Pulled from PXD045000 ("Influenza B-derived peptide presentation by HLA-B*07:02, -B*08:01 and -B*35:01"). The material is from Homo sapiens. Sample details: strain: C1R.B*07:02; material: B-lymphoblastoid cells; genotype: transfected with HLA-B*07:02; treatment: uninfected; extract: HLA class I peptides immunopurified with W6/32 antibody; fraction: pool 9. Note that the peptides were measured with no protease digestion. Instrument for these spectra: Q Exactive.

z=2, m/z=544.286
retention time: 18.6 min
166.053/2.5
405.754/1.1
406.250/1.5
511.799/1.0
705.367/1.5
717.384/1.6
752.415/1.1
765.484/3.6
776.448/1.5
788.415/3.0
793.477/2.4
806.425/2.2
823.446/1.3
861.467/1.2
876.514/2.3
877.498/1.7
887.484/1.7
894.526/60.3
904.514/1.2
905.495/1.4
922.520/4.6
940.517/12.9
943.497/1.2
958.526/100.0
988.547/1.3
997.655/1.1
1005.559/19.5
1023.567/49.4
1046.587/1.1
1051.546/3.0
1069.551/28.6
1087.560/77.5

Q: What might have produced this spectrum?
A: EPRNVRAVM[Oxidation] (high)

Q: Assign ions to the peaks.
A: 166.053 y1 +M[Oxidation]; 705.367 y6; 861.467 y7 +R; 958.526 y8 +P; 752.415 b6; 823.446 b7 +A; 922.520 b8 +V; 806.425 b7-17; 904.514 b8-18; 905.495 b8-17; 894.526 a8; 1087.560 p

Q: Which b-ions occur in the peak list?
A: b6, b7 and b8.

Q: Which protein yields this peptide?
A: Vacuolar protein sorting-associated protein 51 homolog (VPS51, Q9UID3), residues 605 to 613.

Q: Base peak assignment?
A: The identity of the m/z 958.526 peak is y8: the last 8 residues (PRNVRAVM), charge 1+.

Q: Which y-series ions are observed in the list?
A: y1, y6, y7 and y8.